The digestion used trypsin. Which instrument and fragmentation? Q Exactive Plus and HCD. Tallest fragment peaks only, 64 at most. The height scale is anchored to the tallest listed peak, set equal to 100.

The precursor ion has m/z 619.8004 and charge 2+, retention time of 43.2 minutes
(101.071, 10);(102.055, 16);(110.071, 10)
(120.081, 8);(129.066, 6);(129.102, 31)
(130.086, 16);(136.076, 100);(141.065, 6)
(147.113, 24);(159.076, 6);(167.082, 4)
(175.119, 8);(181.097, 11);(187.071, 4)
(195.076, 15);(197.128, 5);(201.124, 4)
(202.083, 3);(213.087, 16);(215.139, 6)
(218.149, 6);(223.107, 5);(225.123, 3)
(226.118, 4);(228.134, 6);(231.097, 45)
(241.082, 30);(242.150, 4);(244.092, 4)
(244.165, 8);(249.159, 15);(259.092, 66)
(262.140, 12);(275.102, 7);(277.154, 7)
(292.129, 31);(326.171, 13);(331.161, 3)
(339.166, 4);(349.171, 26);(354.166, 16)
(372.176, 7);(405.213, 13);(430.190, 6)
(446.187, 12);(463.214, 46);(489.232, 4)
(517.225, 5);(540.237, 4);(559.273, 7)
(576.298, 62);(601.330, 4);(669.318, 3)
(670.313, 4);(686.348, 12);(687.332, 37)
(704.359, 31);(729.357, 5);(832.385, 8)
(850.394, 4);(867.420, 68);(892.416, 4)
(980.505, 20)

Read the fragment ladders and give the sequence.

Precursor neutral mass is 1237.586 Da (m/z 619.8004, charge state 2+).

y ladder, starting at 19.018 for water plus a proton, read from the C-terminus:
y1 147.113: +128.095 = K
y2 262.140: +115.027 = D
y3 349.171: +87.031 = S
y4 463.214: +114.043 = N
y5 576.298: +113.084 = L/I
y6 704.359: +128.061 = Q
y7 867.420: +163.061 = Y
y8 980.505: +113.085 = L/I
What is left from the last y ion to MH+: 258.09 = a mass that would fit E + E

b ions, from the N-terminus, starting at a proton (1.007):
b2 259.092: +258.085 = a mass that would fit E + E
b3 372.176: +113.084 = L/I

That gives [258.085]LYQLNSDK; these steps do not settle the rest. Mass does not tell L from I, so L stands for either.

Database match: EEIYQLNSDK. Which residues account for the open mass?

258.085: EE, 258.085 by calculation
Peptide mass: 1237.583 Da (calculated).

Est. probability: 0.99
Fragment annotation: {"immonium Q": 101.071, "a1": 102.055, "y1-H2O": 129.102, "y1-NH3": 130.086, "immonium Y": 136.076, "y1": 147.113, "int. NS": 202.083, "int. LN": 228.134, "a2": 231.097, "b2-H2O": 241.082, "int. QL": 242.150, "int. IY-CO": 249.159, "b2": 259.092, "y2": 262.140, "int. IY": 277.154, "int. YQ": 292.129, "y3-H2O": 331.161, "y3": 349.171, "b3-H2O": 354.166, "b3": 372.176, "int. IYQ": 405.213, "int. LNSD": 430.190, "y4-NH3": 446.187, "y4": 463.214, "b4-H2O": 517.225, "y5-NH3": 559.273, "y5": 576.298, "y6-H2O": 686.348, "y6-NH3": 687.332, "y6": 704.359, "y7-NH3": 850.394, "y7": 867.420, "y8": 980.505}